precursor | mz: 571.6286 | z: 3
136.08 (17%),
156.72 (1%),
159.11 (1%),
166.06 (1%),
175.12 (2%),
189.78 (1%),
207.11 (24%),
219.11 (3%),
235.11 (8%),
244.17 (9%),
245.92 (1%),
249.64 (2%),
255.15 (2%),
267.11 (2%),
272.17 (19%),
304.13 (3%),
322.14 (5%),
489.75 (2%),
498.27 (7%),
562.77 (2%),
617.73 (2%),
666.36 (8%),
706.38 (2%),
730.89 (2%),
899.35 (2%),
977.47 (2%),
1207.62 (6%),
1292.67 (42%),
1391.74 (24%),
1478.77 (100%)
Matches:
1. AYSVGSRPGTAPAPEPR [0.90]
Formula: C74H117N23O24
Theoretical neutral mass: 1711.8642 Da
Precursor mass error: -0.1 ppm
Intensity explained: 88%
Bonds covered: 7 of 16
Species: Trichoplusia ni
Precursor neutral mass: 1711.864 Da
Order not fixed by the main ion series: A1-Y2, G5-A11, P12-A13, P14-E15
Fragment assignments:
- 136.08: Y immonium
- 175.12: y1
- 207.11: a2
- 235.11: b2
- 249.64: y4++
- 255.15: y2-NH3
- 272.17: y2
- 304.13: b3-H2O
- 322.14: b3
- 498.27: y4
- 666.36: y6
- 730.89: y15-H2O++
- 1292.67: y13
- 1391.74: y14
- 1478.77: y15

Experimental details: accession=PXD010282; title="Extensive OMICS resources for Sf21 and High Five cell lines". Organisms in this study: Spodoptera frugiperda and Trichoplusia ni. Conditions of this sample: strain: High Five; material: cells; extract: tryptic peptides, high pH reversed-phase prefractionated; method: MaxQuant Andromeda peak list, HCD FTMS. The enzyme used for digestion was trypsin. Fragment m/z values are singly charged equivalents where a charge could be assigned, and as recorded otherwise.